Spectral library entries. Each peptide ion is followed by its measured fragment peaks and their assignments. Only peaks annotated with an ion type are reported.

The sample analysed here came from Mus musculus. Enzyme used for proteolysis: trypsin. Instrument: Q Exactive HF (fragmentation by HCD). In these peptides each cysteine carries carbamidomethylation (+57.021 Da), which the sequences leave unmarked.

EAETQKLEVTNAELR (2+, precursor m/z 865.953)
158.093	8	y1-NH3
173.092	14	a2
175.119	61	y1
183.077	20	b2-H2O
201.087	20	b2
203.103	15	int. ET-CO
212.103	6	int. TQ-H2O
213.087	17	int. ET-H2O
230.114	21	int. TQ
231.098	26	int. ET
288.203	40	y2
312.119	18	b3-H2O
330.130	16	b3
413.167	25	b4-H2O
417.246	10	y3
431.178	9	b4
488.284	7	y4
541.227	7	b5-H2O
602.326	10	y5
703.375	32	y6
782.405	12	b7-H2O
800.414	12	b7
802.443	41	y7
931.486	79	y8
1044.570	100	y9
1172.666	44	y10
1300.719	11	y11
1401.767	8	y12
Estimated confidence: firm, 99%

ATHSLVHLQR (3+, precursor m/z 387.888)
110.072	100	Imm-H
145.097	9	a2
158.093	12	y1-NH3
175.119	53	y1
277.165	11	y4²⁺
286.152	7	y2-NH3
300.192	8	int. SLV
303.178	15	y2
399.236	6	y3-NH3
416.262	37	y3
437.252	7	int. HSLV
553.321	25	y4
652.390	12	y5
765.475	7	y6
852.508	10	y7
Estimated confidence: firm, 99%

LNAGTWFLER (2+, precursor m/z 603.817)
120.081	74	Imm-F
158.093	29	y1-NH3
159.092	57	Imm-W
175.119	100	y1
186.087	13	int. NA
200.139	17	a2
211.108	33	b2-NH3
215.139	12	int. LE-CO
228.135	73	b2
243.109	7	int. NAG
243.134	11	int. LE
299.171	11	b3
304.162	17	y2
400.220	7	y3-NH3
417.246	25	y3
564.315	52	y4
750.395	58	y5
851.441	29	y6
890.451	9	y7-H2O
908.463	68	y7
961.491	12	y8-H2O
979.501	96	y8
1076.521	10	y9-NH3
1093.543	25	y9
Estimated confidence: firm, 99%

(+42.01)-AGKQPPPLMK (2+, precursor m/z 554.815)
129.103	100	y1-H2O
130.087	20	y1-NH3
147.113	19	y1
153.066	4	b2-H2O
171.077	6	b2
278.154	16	y2
281.161	6	b3-H2O
299.172	9	b3
308.197	11	int. PPL
405.250	9	int. PPPL
409.220	15	b4-H2O
427.231	20	b4
439.238	6	int. PPLM
488.290	24	y4
524.284	10	b5
536.291	6	int. PPPLM
585.344	57	y5
682.397	54	y6
793.428	10	y7-NH3
Estimated confidence: firm, 99%

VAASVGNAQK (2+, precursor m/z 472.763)
115.087	8	int. AA-CO
129.103	29	y1-H2O
130.087	10	y1-NH3
131.082	5	int. AS-CO
143.082	6	int. AA
143.118	100	a2
147.113	14	y1
159.077	9	int. AS
159.113	12	int. SV-CO
171.113	98	b2
172.072	10	int. GN
187.108	6	int. SV
200.103	9	int. AQ
212.103	7	int. AAS-H2O
230.114	6	int. AAS
242.150	13	b3
243.109	15	int. GNA
257.161	11	y2-H2O
258.145	22	y2-NH3
271.140	5	int. VGN
275.171	15	y2
311.172	17	b4-H2O
329.182	6	b4
342.178	7	int. VGNA
346.209	21	y3
371.168	6	int. GNAQ
443.225	7	y4-NH3
460.252	30	y4
500.247	18	y5-NH3
517.274	83	y5
616.342	31	y6
703.374	46	y7
756.400	7	y8-H2O
757.385	6	y8-NH3
774.412	64	y8
845.449	31	y9
Estimated confidence: firm, 99%

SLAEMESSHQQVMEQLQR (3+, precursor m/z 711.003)
110.072	19	Imm-H
173.129	100	a2
175.119	23	y1
183.113	4	b2-H2O
201.124	39	b2
272.161	10	b3
303.178	5	y2
314.171	5	int. LAE
416.262	6	y3
544.322	11	y4
673.364	8	y5
804.405	26	y6
903.471	16	y7
1031.532	15	y8
1142.565	5	y9-NH3
1159.591	16	y9
1296.648	6	y10
Estimated confidence: firm, 99%